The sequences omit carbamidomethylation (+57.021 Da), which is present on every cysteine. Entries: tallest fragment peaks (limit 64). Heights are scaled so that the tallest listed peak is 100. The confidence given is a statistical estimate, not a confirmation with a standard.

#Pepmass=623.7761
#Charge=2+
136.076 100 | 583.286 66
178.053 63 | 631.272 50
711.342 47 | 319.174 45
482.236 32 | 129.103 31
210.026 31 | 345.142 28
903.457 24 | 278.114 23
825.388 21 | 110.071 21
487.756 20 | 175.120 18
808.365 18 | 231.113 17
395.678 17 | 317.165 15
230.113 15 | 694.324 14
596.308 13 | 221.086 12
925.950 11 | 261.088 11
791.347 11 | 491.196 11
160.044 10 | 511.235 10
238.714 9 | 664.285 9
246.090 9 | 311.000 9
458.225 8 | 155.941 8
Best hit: (pyro)-QFYNQTYGSR
Confidence in the match: 99%
PTMs: cyclisation to pyroglutamate on the N-terminus | Formula: C56H75N15O18 | Matched intensity: 48% | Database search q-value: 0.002 | Species: Homo sapiens | Order taken from the database: Q1-Y3, G8-S9
Fragment matches: y1 = 175.120, y3 = 319.174, y4 = 482.236, y5 = 583.286, y6 = 711.342, y7 = 825.388, y6-NH3 = 694.324, y7-NH3 = 808.365, a2 = 231.113, internal QT = 230.113, internal YN = 278.114, immonium Y = 136.076

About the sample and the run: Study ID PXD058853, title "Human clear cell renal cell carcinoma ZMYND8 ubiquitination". Material from Homo sapiens was analysed. Conditions of this sample: strain: HEK293T; material: cell lysate immunoprecipitate; genotype: overexpression of tagged ZMYND8, ubiquitin and SPOP. Proteins were cut into peptides with trypsin. Instrument = LTQ Orbitrap Elite. Note that fragments of known charge are reported as if singly charged.